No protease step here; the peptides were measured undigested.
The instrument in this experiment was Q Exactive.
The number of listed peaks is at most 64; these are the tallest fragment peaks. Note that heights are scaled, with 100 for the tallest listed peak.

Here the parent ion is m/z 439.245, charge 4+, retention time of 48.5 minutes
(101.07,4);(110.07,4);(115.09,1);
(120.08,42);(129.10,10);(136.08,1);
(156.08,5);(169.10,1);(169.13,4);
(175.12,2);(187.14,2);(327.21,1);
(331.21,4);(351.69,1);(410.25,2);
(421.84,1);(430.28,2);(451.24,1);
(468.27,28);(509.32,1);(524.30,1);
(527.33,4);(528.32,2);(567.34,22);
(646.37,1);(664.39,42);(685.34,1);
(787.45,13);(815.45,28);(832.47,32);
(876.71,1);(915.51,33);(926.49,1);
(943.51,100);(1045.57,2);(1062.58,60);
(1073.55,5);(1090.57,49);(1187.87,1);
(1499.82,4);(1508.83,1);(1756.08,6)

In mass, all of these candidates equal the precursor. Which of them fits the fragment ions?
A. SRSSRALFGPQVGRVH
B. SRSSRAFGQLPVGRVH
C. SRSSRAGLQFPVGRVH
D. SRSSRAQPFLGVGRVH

The answer is C. b and y ions that find a matching peak: 4 for A, 6 for B, 9 for C and 4 for D.

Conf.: 99%
Fragment assignments: imm. Q 101.07, imm. H 110.07, imm. F 120.08, y1 156.08, b7++ 351.69, int(PVGR) 410.25, y4-NH3 451.24, y4 468.27, int(PVGRV) 509.32, y5 567.34, y6 664.39, b7-NH3 685.34, a8 787.45, b8 815.45, a9 915.51, b9 943.51, a10 1062.58, b10-NH3 1073.55, b10 1090.57, b14 1499.82